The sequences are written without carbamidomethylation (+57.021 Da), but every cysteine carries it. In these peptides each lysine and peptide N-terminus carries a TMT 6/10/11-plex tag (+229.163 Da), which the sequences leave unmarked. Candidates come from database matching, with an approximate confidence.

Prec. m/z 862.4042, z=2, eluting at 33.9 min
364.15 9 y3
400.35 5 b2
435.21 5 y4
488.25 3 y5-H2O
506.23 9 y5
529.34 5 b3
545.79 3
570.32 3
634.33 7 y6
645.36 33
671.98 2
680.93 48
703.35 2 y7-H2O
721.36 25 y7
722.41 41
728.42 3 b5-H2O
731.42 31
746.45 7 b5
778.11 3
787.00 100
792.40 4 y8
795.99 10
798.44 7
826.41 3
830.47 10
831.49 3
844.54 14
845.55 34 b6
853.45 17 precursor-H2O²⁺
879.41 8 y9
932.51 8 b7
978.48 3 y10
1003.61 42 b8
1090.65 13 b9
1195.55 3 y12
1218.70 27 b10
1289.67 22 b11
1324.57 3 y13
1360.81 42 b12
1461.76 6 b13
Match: AVEGCVSASQAATED
P(correct): 99%
Bonds covered: 11 of 14
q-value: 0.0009
Organism: Homo sapiens
Neutral mass: 1722.794 Da
Cleavage: one end was not made by the enzyme

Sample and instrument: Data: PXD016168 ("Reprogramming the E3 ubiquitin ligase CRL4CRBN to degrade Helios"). Taxonomy: Homo sapiens. Conditions of this sample: run type: fraction series; strain: Jurkat; material: cells; health: T-cell acute lymphoblastic leukemia cell line; time: 4 hours; tmt channels: vehicle (DMSO) x3, ALV1 1 µM, ALV2 1 µM; fraction: 22. Protease: trypsin. Acquisition details: instrument Orbitrap Fusion Lumos, fragmentation CID. Expect fragment mass errors of up to 0.5 m/z.